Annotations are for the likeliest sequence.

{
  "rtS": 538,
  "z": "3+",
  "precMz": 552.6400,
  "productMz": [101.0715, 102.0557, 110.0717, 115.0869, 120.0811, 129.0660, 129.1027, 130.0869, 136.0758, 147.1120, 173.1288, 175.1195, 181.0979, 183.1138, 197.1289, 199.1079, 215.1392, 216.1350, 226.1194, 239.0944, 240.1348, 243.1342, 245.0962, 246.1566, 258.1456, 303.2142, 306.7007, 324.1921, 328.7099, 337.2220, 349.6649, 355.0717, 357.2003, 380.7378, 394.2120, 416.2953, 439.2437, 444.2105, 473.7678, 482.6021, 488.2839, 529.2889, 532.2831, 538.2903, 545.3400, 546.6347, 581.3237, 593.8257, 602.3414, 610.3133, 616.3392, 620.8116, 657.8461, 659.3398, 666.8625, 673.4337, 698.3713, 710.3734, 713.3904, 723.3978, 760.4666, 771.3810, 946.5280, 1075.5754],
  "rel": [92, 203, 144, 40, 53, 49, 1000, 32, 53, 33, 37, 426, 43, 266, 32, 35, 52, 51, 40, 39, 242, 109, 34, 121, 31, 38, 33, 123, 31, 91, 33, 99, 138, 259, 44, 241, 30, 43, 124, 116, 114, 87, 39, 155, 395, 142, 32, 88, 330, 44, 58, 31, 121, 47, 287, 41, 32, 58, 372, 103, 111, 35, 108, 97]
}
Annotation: 175.1195 y1, 303.2142 y2, 416.2953 y3, 545.3400 y4, 673.4337 y5, 337.2220 y5++, 760.4666 y6, 380.7378 y6++, 946.5280 y8, 473.7678 y8++, 1075.5754 y9, 538.2903 y9++, 602.3414 y10++, 666.8625 y11++, 723.3978 y12++, 482.6021 y12+++, 324.1921 b3, 581.3237 b5, 710.3734 b6, 620.8116 b11++, 328.7099 y5-NH3++, 529.2889 y9-H2O++, 593.8257 y10-NH3++, 657.8461 y11-H2O++, 183.1138 a2, 546.6347 prec-H2O+++, 215.1392 internal LE-CO, 216.1350 internal SK, 240.1348 internal EK-H2O, 243.1342 internal LE, 258.1456 internal EK, 444.2105 internal EKEG, 101.0715 imm(Q), 102.0557 imm(E)
Best candidate: [Gln->pyro-Glu]-QVLEKEGESKELKR
Estimated confidence: 90%
Other contenders: none found
Modifications: cyclisation to pyroglutamate on the N-terminus
Formula: C71H122N20O25
Theoretical neutral mass: 1654.8890 Da
Intensity explained: 62%
Cleavages seen: 11 of 13
From protein: Nuclear mitotic apparatus protein 1 (NUMA1, Q14980)
Location: 1240-1253
Protein's organism: Homo sapiens
Residues the ladder does not order: Q1-V2, G7-E8

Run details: The sample comes from Homo sapiens. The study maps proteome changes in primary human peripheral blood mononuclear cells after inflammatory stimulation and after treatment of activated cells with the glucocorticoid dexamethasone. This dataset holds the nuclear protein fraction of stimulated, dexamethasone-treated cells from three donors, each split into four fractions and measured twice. Conditions of this sample: material: peripheral blood mononuclear cells; treatment: inflammatory stimulation plus dexamethasone; extract: nuclear proteins; method: Q Exactive LC-MS/MS. Cleavage enzyme: trypsin. Dissociation method: HCD.